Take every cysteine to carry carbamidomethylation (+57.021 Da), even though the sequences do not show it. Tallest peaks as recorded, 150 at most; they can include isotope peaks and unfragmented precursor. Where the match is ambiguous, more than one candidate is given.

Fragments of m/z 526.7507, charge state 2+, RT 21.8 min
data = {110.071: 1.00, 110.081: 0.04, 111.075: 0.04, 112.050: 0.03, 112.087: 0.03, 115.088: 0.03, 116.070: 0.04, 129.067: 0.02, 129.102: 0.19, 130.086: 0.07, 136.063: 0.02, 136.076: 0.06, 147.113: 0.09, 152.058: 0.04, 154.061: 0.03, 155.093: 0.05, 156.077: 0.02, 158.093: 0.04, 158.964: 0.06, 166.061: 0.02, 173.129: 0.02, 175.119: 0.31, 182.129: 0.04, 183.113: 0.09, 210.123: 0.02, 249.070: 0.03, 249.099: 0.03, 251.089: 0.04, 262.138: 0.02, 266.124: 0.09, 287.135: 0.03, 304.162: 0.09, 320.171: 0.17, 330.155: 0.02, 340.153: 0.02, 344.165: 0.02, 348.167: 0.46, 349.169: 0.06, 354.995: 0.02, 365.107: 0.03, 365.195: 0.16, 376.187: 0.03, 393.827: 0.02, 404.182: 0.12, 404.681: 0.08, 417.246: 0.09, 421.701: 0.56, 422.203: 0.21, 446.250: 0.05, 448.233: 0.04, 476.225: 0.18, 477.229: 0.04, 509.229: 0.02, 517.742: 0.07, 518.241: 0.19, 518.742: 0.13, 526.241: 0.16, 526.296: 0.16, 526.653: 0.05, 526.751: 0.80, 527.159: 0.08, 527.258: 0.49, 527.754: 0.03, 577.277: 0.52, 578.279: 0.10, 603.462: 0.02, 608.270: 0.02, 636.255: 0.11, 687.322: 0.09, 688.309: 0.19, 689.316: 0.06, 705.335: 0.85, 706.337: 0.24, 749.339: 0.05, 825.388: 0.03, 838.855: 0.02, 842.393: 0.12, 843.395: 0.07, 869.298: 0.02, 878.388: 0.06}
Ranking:
#1 [Gln->pyro-Glu]-QVHQCIER [0.99]
PTMs: cyclisation to pyroglutamate on the N-terminus
Molecular formula: C43H69N15O14S
Mass error: -0.1 ppm
Protein match: Protein FAM136A (FAM136A, Q96C01)
Organism: Homo sapiens
Precursor neutral mass: 1051.487 Da
Stretches of unproven order: Q1-V2
Interpreted peaks: 110.071 (Imm-H), 705.335 (y(5)), 526.751 (precursor^2), 421.701 (y(6)^2), 577.277 (y(4)), 348.167 (b(3)), 175.119 (y(1)), 706.337 (y(5) isotope), 422.203 (y(6)^2 isotope), 518.241 (precursor-17^2), 688.309 (y(5)-17), 476.225 (b(4)), 320.171 (a(3)), 365.195 (internal-VHQ), 518.742 (precursor-17^2 isotope), 842.393 (y(6)), 636.255 (b(5)), 578.279 (y(4) isotope), 417.246 (y(3)), 183.113 (a(2)), 266.124 (internal-HQ), 304.162 (y(2)), 687.322 (y(5)-18), 517.742 (precursor-18^2), 843.395 (y(6) isotope), 349.169 (b(3) isotope), 689.316 (y(5)-17 isotope), 878.388 (b(7)), 749.339 (b(6)), 448.233 (a(4)), 158.093 (y(1)-17), 477.229 (b(4) isotope), 111.075 (Imm-H isotope), 287.135 (y(2)-17), 112.087 (Imm-R-17), 344.165 (y(5)-18^2), 330.155 (b(3)-18)

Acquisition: The sample under study is from Homo sapiens. Digested with trypsin. The fragmentation method was HCD, and the measurements were made on Orbitrap Exploris 480.